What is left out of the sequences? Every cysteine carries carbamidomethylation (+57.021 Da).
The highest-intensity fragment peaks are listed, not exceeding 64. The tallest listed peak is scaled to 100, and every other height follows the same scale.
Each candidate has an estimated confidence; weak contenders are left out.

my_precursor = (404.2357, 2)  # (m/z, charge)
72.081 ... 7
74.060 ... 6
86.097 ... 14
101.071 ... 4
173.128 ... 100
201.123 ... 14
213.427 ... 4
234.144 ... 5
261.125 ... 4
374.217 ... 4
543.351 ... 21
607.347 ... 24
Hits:
* TVLM[Oxidation]LSK, moderate, 80%
* anything else, very weak, 20%
Neutral mass: 806.457 Da
Marked peaks:
ion	m/z
a2	173.128
y5	607.347
y5-CH4SO	543.351
imm L/I	86.097
b2	201.123
imm V	72.081
a1	74.060
y2	234.144
internal-LM[Oxidation]	261.125

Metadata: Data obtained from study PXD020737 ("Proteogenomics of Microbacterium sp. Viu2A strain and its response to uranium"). organism=Microbacterium sp. Recorded for this sample: strain: Viu2A. Cleavage enzyme: trypsin. The instrument used was Q Exactive HF.